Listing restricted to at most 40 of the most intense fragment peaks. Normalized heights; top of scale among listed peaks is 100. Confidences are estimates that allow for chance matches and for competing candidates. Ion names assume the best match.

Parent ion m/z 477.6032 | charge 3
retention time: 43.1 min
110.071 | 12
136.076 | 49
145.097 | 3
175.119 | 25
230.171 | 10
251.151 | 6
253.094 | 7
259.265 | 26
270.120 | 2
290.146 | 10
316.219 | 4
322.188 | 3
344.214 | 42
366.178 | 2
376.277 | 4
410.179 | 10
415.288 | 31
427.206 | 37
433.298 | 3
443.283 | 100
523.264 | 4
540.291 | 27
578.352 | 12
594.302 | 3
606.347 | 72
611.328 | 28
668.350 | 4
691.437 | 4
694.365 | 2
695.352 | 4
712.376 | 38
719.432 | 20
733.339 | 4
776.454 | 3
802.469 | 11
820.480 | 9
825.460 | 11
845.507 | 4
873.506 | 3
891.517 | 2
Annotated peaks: 175.12 [y1 +R]; 290.15 [y2 +D]; 427.21 [y3 +H]; 540.29 [y4 +L]; 611.33 [y5 +A]; 712.38 [y6 +T]; 825.46 [y7 +L]; 344.21 [b1 +[TMT6plex]-N]; 443.28 [b2 +V]; 606.35 [b3 +Y]; 719.43 [b4 +L]; 820.48 [b5 +T]; 891.52 [b6 +A]; 410.18 [y3-NH3]; 523.26 [y4-NH3]; 594.30 [y5-NH3]; 694.37 [y6-H2O]; 695.35 [y6-NH3]; 802.47 [b5-H2O]; 873.51 [b6-H2O]; 316.22 [a1]; 415.29 [a2]; 578.35 [a3]; 691.44 [a4]; 251.15 [internal LH]; 253.09 [internal HD]; 322.19 [internal ALH]; 366.18 [internal LHD]; 110.07 [imm(H)]; 136.08 [imm(Y)]; 230.17 [tag ion]
Putative peptide: [TMT6plex]-NVYLTALHDR
Confidence: 0.99
Alternatives: -
Chemical formula: C61[13C]4H104N17[15N]O18 | Precursor mass error: -0.2 ppm | Protein: NAD-dependent malic enzyme 3 (malS, O34389) | Location: 75-84 | Observed mass: 1429.788 Da | Order taken from the database: none

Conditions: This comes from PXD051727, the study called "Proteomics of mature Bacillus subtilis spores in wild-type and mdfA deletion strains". Derived from Bacillus subtilis PY79. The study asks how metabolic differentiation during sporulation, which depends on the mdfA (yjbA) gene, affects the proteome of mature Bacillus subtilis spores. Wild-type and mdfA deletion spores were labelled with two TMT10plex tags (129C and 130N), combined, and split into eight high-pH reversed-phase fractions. Sample details: strain: PY79; material: mature spores; extract: high pH reversed-phase peptide fraction; fraction: 4. Proteins were subjected to digestion with trypsin. Analysis was carried out on Orbitrap Fusion.